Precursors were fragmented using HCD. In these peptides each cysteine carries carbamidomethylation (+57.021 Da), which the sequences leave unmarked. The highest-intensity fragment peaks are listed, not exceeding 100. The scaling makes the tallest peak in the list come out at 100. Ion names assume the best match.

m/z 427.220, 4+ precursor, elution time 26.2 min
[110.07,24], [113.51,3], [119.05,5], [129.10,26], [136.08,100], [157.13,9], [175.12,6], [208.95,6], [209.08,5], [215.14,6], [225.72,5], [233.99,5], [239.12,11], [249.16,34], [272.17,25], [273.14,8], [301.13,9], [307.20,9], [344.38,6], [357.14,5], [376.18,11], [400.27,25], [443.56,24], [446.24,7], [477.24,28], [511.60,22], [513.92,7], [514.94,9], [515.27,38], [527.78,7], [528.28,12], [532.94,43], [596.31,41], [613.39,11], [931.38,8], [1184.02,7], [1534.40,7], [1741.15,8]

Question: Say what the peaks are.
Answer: [(110.07, "immonium H"), (136.08, "immonium Y"), (175.12, "y1"), (215.14, "internal IT"), (239.12, "internal TH"), (249.16, "a2"), (272.17, "y2"), (273.14, "internal HY-CO"), (301.13, "internal HY"), (307.20, "y5++"), (376.18, "internal THH"), (400.27, "y3"), (443.56, "y10+++"), (446.24, "y7++"), (477.24, "y11+++"), (514.94, "y12+++"), (515.27, "b4"), (527.78, "y8++"), (596.31, "y9++"), (613.39, "y5")]

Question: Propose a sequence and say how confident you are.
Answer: YITHHYYDNVKPR (99%)